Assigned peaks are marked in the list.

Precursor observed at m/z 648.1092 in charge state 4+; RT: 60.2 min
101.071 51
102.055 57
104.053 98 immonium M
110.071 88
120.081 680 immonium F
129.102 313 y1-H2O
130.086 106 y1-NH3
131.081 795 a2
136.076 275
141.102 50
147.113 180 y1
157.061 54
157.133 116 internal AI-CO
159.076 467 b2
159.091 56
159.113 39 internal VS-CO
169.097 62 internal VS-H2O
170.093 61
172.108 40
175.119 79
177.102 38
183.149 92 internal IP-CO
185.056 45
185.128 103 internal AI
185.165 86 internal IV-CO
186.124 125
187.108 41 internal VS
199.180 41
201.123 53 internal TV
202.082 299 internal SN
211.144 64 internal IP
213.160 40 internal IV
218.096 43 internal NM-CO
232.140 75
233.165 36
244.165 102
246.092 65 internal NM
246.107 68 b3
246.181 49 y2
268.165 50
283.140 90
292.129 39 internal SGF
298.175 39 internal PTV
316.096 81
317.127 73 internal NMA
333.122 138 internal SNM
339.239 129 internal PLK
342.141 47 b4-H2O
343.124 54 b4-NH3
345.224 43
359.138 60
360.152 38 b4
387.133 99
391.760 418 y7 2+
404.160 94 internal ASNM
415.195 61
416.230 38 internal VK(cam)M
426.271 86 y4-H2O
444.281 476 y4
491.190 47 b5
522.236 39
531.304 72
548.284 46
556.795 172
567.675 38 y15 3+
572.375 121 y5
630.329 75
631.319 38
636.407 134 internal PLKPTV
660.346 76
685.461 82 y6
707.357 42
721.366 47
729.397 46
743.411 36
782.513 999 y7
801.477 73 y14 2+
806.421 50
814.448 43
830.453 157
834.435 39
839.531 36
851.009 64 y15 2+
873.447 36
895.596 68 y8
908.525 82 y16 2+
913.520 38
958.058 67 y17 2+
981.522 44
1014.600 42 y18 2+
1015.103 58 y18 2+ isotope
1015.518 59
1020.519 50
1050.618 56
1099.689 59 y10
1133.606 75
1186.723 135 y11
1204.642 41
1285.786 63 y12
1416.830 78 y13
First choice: SASNMAIVDVK(cam)MVSGFIPLKPTVK
Confidence: 90%
Also possible: -
Calculated mass: 2588.4070 Da
Precursor mass error: +0.3 ppm
Explained intensity: 71%
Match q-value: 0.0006
Source protein: Alpha-2-macroglobulin (A2M, P01023)
Order taken from the database: S1-A2, G15-F16, P21-T22

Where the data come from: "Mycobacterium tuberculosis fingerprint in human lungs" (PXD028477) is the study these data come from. The study's record names Homo sapiens and Mycobacterium tuberculosis H37Rv. Recorded for this sample: material: exhaled breath condensate; extract: total protein, trypsin digest. The proteins were cleaved with trypsin. Measurements were performed with Q Exactive HF-X as the instrument.